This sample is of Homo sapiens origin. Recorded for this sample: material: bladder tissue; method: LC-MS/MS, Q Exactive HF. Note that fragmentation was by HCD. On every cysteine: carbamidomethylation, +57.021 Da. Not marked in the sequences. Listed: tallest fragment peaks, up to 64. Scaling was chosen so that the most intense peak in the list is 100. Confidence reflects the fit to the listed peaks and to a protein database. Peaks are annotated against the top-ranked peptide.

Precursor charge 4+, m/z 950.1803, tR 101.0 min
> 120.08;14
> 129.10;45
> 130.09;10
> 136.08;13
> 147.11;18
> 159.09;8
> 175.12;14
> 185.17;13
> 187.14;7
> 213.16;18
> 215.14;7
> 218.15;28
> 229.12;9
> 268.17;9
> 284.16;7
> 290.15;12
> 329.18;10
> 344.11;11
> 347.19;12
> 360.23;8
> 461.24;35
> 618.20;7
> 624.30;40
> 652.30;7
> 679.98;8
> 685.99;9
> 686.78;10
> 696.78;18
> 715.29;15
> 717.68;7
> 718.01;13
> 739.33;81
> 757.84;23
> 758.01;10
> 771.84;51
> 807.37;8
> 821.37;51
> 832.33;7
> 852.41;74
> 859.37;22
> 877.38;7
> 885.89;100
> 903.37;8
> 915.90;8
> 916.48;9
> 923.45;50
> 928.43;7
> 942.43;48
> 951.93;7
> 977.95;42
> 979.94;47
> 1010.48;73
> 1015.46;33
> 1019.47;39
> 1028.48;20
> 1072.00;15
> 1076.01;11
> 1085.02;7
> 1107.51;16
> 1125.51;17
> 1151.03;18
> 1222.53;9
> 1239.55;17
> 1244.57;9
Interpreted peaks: y1 (147.11), y2 (218.15), y3 (347.19), y4 (461.24), y5 (624.30), y6 (739.33), y7 (852.41), y8 (923.45), y9 (1010.48), y10 (1125.51), y11 (1239.55), y27 3+ (1028.48), y1-H2O (129.10), y1-NH3 (130.09), y3-H2O (329.18), y11-NH3 (1222.53), int LV-CO (185.17), int TI-CO (187.14), int LV (213.16), int TI (215.14), int VE (229.12), Y immonium (136.08)
Top candidate: DKPVN(deam)CHQYDGLVELATICALCNDSALDYNEAK
Certainty: 0.30
Not ruled out: DKPVNCHQ(deam)YDGLVELATICALCNDSALDYNEAK (0.25); DKPVNCHQYDGLVELATICALCN(deam)DSALDYNEAK (0.20); DKPVNCHQYDGLVELATICALCNDSALDYNEAK as its M+1 isotope (0.15)
Protein match: Sarcoplasmic/endoplasmic reticulum calcium ATPase 2 (ATP2A2, P16615)
Position in protein: 399-431
Taxon: Homo sapiens
Precursor neutral mass: 3796.692 Da